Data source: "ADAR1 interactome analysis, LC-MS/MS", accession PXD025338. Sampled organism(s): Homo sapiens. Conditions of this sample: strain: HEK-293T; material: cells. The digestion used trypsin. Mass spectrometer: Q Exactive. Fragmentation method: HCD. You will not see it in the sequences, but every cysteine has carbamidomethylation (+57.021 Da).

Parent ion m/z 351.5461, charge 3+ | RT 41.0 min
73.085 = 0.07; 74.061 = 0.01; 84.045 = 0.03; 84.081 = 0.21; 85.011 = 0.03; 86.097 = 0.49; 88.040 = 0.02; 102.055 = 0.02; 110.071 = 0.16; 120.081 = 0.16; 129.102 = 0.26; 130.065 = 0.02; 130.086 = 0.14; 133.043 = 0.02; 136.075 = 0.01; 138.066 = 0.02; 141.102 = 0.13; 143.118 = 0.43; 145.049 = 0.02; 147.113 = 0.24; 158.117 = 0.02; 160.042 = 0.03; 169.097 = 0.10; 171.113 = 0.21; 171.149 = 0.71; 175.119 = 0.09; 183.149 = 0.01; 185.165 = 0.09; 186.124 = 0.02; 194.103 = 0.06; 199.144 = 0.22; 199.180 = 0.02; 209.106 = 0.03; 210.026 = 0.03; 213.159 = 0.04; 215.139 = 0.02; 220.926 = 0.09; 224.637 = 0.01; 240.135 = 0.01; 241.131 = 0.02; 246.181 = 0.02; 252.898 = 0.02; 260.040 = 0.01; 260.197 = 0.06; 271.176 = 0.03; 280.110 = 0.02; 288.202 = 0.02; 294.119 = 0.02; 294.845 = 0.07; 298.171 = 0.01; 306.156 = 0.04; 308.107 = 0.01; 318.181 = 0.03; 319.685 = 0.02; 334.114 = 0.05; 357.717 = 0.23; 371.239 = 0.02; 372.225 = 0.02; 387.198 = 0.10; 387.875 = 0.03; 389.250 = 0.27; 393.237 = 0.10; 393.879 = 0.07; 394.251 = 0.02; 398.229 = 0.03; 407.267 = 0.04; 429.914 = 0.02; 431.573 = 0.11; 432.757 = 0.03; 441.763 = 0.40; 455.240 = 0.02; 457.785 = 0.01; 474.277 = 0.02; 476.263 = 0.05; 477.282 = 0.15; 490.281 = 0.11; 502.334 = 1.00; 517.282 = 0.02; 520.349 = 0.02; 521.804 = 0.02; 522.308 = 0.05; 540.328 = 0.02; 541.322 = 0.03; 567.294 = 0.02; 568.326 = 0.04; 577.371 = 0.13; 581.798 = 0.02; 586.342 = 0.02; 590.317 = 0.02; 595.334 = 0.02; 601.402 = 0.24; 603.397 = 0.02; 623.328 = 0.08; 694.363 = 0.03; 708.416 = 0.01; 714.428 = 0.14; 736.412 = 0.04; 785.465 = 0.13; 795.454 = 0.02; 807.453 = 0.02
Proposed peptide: VAPAHGLFLK
ID confidence: firm
Alternative assignments: none
Modified residues: none; Theoretical neutral mass: 1051.6179 Da; Mass error: -1.3 ppm; Intensity explained: 46%; Organism: Homo sapiens; Observed mass: 1051.616 Da
Identified fragments: y1++ 74.061, imm K-NH3 84.081, imm L/I 86.097, imm H 110.071, imm F 120.081, y1-H2O 129.102, y1-NH3 130.086, a2 143.118, y1 147.113, b2 171.113, int(APA) 240.135, y2 260.197, y8+++ 294.845, int(PAH) 306.156, int(GLF) 318.181, y6++ 357.717, y7++ 393.237, y3 407.267, y8++ 441.763, int(HGLF) 455.240, b5 476.263, y9++ 477.282, y4 520.349, y5 577.371, int(PAHGLF) 623.328, y6 714.428, y7 785.465